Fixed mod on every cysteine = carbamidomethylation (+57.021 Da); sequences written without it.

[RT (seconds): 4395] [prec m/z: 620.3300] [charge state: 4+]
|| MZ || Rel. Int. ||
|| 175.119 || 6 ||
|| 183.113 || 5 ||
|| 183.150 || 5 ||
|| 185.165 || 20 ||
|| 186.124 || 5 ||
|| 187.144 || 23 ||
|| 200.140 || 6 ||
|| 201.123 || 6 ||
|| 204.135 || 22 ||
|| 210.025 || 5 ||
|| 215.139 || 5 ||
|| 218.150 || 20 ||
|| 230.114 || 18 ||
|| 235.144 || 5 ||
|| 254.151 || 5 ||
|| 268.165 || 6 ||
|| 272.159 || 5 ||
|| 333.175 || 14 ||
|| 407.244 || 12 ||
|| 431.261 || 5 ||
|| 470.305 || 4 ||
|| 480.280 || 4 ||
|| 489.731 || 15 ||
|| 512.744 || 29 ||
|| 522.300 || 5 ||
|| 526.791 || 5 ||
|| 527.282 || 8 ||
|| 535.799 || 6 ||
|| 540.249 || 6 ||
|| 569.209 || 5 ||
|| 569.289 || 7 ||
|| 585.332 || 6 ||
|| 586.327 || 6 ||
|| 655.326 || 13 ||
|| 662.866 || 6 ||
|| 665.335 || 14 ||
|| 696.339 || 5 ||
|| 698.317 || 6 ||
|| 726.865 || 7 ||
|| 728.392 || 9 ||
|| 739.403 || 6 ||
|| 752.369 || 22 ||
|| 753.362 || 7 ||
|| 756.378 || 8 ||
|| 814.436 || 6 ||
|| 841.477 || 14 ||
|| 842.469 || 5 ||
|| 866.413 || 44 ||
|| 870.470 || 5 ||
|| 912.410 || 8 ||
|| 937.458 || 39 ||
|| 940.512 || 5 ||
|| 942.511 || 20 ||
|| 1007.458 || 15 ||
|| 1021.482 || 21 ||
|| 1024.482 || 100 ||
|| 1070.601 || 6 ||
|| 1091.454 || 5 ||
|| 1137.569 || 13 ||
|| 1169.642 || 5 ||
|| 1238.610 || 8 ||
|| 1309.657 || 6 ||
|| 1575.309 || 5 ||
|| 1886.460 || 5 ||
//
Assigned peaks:
- 204.135: y2
- 431.261: y4
- 665.335: y6
- 333.175: y6(2+)
- 752.369: y7
- 866.413: y8
- 937.458: y9
- 1024.482: y10
- 512.744: y10(2+)
- 1137.569: y11
- 569.289: y11(2+)
- 1238.610: y12
- 1309.657: y13
- 655.326: y13(2+)
- 470.305: b5
- 728.392: b7
- 841.477: b8
- 942.511: b9
- 1070.601: b10
- 535.799: b10(2+)
- 1169.642: b11
- 585.332: b11(2+)
- 186.124: y2-H2O
- 1007.458: y10-NH3
- 696.339: y14-NH3(2+)
- 268.165: b3-NH3
- 526.791: b10-H2O(2+)
- 527.282: b10-NH3(2+)
- 662.866: b13-NH3(2+)
- 183.113: IS-H2O internal
- 187.144: IT-CO internal
- 201.123: IS internal
- 215.139: IT internal
- 230.114: TQ internal
- 254.151: VAT-H2O internal
- 272.159: VAT internal
Proposed peptide: KVGGKEEITQVATISANSD(-h2o)HNIGK (very likely)
Molecular formula: C105H176N32O37; Error: +1.4 ppm; Share of listed intensity explained: 70%; Source protein: Chaperonin GroEL (groEL, P42383); Species: Helicobacter pylori; Observed mass: 2477.291 Da; Order not shown by the fragments: K1-K5, D19-H20, N21-I22, G23-K24

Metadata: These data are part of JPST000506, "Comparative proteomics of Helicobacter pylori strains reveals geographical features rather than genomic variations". The peptides result from digestion with trypsin.